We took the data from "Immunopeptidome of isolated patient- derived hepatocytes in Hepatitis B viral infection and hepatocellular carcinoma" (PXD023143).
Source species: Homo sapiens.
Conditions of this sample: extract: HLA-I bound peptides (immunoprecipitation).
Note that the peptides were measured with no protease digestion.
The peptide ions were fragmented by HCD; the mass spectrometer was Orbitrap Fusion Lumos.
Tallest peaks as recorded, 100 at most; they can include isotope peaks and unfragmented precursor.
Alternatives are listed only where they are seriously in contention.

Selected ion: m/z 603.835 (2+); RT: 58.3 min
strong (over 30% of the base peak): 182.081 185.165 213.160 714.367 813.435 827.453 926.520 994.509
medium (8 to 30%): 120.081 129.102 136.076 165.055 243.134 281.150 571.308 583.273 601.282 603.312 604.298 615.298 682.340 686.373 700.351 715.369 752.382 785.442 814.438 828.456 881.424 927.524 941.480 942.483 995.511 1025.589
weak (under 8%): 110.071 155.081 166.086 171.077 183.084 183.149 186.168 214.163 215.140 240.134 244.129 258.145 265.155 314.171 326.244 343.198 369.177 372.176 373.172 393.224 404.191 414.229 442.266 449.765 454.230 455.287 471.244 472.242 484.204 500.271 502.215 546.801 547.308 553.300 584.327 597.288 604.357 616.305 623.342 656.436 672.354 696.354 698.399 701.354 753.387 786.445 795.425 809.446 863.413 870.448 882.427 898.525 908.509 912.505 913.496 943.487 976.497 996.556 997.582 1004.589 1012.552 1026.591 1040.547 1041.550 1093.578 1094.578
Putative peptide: IVIEEKDVVY
Match confidence: 99%
Lower-ranked matches: none
PTMs: none; Theoretical neutral mass: 1205.6544 Da; Matched intensity: 57%; Cleavages seen: 8 of 9; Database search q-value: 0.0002; Protein's organism: Homo sapiens; Neutral mass: 1205.655 Da; Residues the ladder does not order: K6-D7
Marked peaks: 182.081: y1+, 281.150: y2+, 623.342: y5+, 752.382: y6+, 881.424: y7+, 994.509: y8+, 1093.578: y9+, 213.160: b2+, 326.244: b3+, 455.287: b4+, 584.327: b5+, 827.453: b7+, 414.229: b7++, 926.520: b8+, 1025.589: b9+, 863.413: y7-H2O+, 976.497: y8-H2O+, 809.446: b7-H2O+, 908.509: b8-H2O+, 185.165: a2+, 898.525: a8+, 215.140: int IE-CO, 240.134: int EK-H2O, 243.134: int IE, 244.129: int KD, 258.145: int EK, 314.171: int DVV, 343.198: int KDV, 372.176: int IEE, 373.172: int EKD, 442.266: int KDVV, 471.244: int VIEE, 472.242: int EKDV, 500.271: int IEEK, 502.215: int EEKD, 136.076: immonium Y, 183.084: y1+ M+1, 186.168: a2+ M+1, 214.163: b2+ M+1, 753.387: y6+ M+1, 828.456: b7+ M+1, 882.427: y7+ M+1, 927.524: b8+ M+1, 995.511: y8+ M+1, 1026.591: b9+ M+1, 1094.578: y9+ M+1